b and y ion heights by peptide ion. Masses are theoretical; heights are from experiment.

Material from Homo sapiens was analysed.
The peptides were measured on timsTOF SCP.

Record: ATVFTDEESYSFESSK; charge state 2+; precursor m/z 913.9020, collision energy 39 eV
m/z: 272.160 h: 88 id: b3
m/z: 321.177 h: 54 id: y3
m/z: 419.229 h: 75 id: b4
m/z: 450.219 h: 34 id: y4
m/z: 520.277 h: 62 id: b5
m/z: 597.288 h: 34 id: y5
m/z: 635.304 h: 14 id: b6
m/z: 684.320 h: 100 id: y6
m/z: 764.346 h: 58 id: b7
m/z: 847.383 h: 34 id: y7
m/z: 980.421 h: 29 id: b9
m/z: 1192.500 h: 28 id: y10

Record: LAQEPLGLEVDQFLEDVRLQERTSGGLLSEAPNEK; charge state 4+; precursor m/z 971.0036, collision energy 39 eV
m/z: 313.187 h: 82 id: b3
m/z: 390.198 h: 74 id: y3
m/z: 442.230 h: 66 id: b4
m/z: 487.251 h: 74 id: y4
m/z: 539.282 h: 65 id: b5
m/z: 558.288 h: 78 id: y5
m/z: 652.366 h: 76 id: b6
m/z: 687.331 h: 87 id: y6
m/z: 709.388 h: 55 id: b7
m/z: 822.472 h: 47 id: b8
m/z: 993.024 h: 44 id: y18^2+
m/z: 1050.583 h: 82 id: b10
m/z: 1147.605 h: 100 id: b20^2+

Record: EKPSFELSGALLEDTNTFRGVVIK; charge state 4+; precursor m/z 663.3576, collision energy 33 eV
m/z: 258.145 h: 83 id: b2
m/z: 359.265 h: 58 id: y3
m/z: 459.732 h: 14 id: b8^2+
m/z: 515.355 h: 41 id: y5
m/z: 517.311 h: 30 id: y9^2+
m/z: 580.303 h: 79 id: b11^2+
m/z: 589.298 h: 45 id: b5
m/z: 689.870 h: 98 id: y12^2+
m/z: 718.341 h: 48 id: b6
m/z: 746.412 h: 100 id: y13^2+
m/z: 802.954 h: 81 id: y14^2+
m/z: 910.499 h: 95 id: y17^2+
m/z: 1046.515 h: 15 id: b10
m/z: 1249.690 h: 85 id: y11